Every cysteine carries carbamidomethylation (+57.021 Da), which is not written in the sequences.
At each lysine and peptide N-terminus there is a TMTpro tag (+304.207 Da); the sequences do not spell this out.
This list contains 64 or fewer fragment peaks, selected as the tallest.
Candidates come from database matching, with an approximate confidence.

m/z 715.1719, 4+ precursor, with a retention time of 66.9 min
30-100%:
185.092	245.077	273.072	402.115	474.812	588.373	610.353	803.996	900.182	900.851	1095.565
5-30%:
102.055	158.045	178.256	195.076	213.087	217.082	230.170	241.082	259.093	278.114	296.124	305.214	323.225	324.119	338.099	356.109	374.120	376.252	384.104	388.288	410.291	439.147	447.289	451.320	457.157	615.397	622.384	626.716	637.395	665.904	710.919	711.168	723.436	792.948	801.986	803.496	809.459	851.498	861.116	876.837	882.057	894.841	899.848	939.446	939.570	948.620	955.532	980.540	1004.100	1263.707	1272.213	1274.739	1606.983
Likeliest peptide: AAYLQEN(+0.98)GKPLDEVLRK
Conf.: very high
PTMs: deamidation on N7
Monoisotopic mass: 2856.6531 Da
Share of listed intensity explained: 40%
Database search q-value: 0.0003
Organism: Mus musculus
Neutral mass: 2856.658 Da
Fragment ions: 102.055 [imm E], 305.214 [intact tag], 376.252 [b1], 410.291 [y4(2+)], 447.289 [b2], 451.320 [y1], 474.812 [y5(2+)], 588.373 [y10(3+)], 610.353 [b3], 626.716 [y11(3+)], 637.395 [y8(2+)], 710.919 [precursor-NH3(4+)], 711.168 [precursor-NH3(4+) M+1], 723.436 [b4], 792.948 [b9(2+)], 851.498 [b5], 882.057 [y10(2+)], 939.570 [y11(2+)], 948.620 [y5], 955.532 [b12(2+)], 980.540 [b6], 1004.100 [y12(2+)], 1095.565 [b7]

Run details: Species sampled: Mus musculus. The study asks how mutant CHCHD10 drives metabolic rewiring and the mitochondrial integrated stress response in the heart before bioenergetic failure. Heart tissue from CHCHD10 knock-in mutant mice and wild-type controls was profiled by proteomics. Sample conditions: material: heart. Proteolysis: trypsin. Measured on Orbitrap Fusion Lumos (HCD).